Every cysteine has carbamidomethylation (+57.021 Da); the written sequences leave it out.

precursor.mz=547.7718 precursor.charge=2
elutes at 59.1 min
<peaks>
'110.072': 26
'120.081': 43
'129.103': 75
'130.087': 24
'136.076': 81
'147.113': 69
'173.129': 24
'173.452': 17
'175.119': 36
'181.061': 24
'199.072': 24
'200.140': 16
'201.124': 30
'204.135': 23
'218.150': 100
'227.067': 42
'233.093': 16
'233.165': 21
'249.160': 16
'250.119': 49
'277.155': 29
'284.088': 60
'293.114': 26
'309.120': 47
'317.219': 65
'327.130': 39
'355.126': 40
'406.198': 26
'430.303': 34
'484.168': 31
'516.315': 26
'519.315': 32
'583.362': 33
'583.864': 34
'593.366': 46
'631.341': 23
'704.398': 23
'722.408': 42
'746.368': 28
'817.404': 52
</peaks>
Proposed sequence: EN(deam)GAEYLVAK, 0.98
Chemical formula: C48H75N11O18
Precursor mass error: -0.1 ppm
Share of listed intensity explained: 59%
Backbone bonds with an ion: 6 of 9
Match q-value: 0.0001
Source protein: Large ribosomal subunit protein uL10 (rplJ, Q8RHI4)
Residues: 45-54
Protein's organism: Fusobacterium nucleatum
Peak annotations: 218.15 (y2), 136.08 (imm Y), 129.10 (y1-H2O), 147.11 (y1), 317.22 (y3), 284.09 (b3-H2O), 593.37 (y5), 722.41 (y6), 227.07 (b2-H2O), 355.13 (b4-H2O), 430.30 (y4), 484.17 (b5-H2O), 201.12 (y2-NH3), 277.16 (internal YL), 293.11 (internal EY), 406.20 (internal EYL), 130.09 (y1-NH3), 704.40 (y6-H2O), 200.14 (y2-H2O), 249.16 (internal YL-CO)

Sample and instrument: The biological source of the sample is Fusobacterium nucleatum subsp. nucleatum ATCC 23726. Recorded for this sample: strain: ATCC 23726; material: cells; genome: NZ_CP028109.1. The digest was prepared with trypsin. Acquisition details: instrument Orbitrap Fusion, fragmentation HCD.